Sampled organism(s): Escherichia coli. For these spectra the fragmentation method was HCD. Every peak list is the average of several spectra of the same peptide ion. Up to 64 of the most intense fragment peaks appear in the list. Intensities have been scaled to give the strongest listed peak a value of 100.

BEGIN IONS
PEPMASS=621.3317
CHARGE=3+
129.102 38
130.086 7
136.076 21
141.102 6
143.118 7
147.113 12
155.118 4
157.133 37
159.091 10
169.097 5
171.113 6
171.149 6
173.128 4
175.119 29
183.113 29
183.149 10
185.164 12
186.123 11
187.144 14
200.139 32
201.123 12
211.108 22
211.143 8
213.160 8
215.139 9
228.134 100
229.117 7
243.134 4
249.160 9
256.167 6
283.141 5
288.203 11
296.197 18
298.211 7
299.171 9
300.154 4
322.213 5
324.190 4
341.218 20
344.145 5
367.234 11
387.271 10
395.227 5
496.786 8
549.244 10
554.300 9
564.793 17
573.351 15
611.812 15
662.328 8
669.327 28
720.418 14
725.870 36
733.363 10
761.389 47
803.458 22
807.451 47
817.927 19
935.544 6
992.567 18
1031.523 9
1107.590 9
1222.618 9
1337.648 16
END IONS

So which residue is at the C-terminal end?
R, that is, arginine.

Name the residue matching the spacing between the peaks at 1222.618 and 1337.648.
Spacing 115.030 -> aspartate (D), residue mass 115.027.

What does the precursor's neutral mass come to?
Mass (neutral) 1860.973 Da, computed as (m/z − 1.00728) × 3.

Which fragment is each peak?
175.119	y1
288.203	y2
387.271	y3
573.351	y4
720.418	y5
807.451	y6
935.544	y7
992.567	y8
496.786	y8^2
1107.590	y9
554.300	y9^2
1222.618	y10
611.812	y10^2
1337.648	y11
669.327	y11^2
725.870	y12^2
761.389	y13^2
817.927	y14^2
228.134	b2
341.218	b3
211.108	b2-NH3
324.190	b3-NH3
395.227	b4-NH3
200.139	a2
185.164	internal VL-CO
186.123	internal GK
201.123	internal LD-CO
213.160	internal VL
229.117	internal LD
298.211	internal IAL
299.171	internal NIA
300.154	internal ALD
344.145	internal LDD
159.091	Imm-W

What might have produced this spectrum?
LNIALDDDGKSFWVLR (confidence 0.99)

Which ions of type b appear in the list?
b2 and b3.

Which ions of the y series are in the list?
y1, y2, y3, y4, y5, y6, y7, y8, y9, y10, y11, y12, y13 and y14.

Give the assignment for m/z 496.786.
The signal at m/z 496.786 is annotated y8^2: the last 8 residues (GKSFWVLR), charge 2+.